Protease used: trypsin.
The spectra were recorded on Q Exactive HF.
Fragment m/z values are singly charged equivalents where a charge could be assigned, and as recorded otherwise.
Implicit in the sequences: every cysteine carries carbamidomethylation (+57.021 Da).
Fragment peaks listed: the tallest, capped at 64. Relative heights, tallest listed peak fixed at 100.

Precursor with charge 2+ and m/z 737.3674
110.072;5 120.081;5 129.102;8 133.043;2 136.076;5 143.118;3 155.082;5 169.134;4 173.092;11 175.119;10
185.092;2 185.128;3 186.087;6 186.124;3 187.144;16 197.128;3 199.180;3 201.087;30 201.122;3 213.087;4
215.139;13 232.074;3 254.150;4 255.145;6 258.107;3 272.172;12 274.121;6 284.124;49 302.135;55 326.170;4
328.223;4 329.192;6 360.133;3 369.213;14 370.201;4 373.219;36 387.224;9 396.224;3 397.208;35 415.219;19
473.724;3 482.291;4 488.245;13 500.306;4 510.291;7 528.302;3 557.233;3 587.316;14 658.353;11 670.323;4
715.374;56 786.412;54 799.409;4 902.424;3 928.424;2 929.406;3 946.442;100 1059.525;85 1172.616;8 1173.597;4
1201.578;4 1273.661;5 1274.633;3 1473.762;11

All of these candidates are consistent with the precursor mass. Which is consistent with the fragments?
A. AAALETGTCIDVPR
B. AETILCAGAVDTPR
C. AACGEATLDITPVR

B, AETILCAGAVDTPR.

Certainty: 0.90
Labelled peaks: 133.043 (immonium C(cam)), 173.092 (a2), 175.119 (y1), 187.144 (TI-CO internal), 197.128 (TI-H2O internal), 201.087 (b2), 215.139 (TI internal), 232.074 (CA internal), 255.145 (y2-NH3), 272.172 (y2), 274.121 (LC internal), 284.124 (b3-H2O), 302.135 (b3), 328.223 (TIL internal), 360.133 (CAGA internal), 373.219 (y3), 387.224 (a4), 397.208 (b4-H2O), 415.219 (b4), 473.724 (y9(2+)), 488.245 (y4), 500.306 (a5), 510.291 (b5-H2O), 528.302 (b5), 587.316 (y5), 658.353 (y6), 670.323 (b6-H2O), 715.374 (y7), 786.412 (y8), 928.424 (y9-H2O), 946.442 (y9), 1059.525 (y10), 1172.616 (y11), 1273.661 (y12)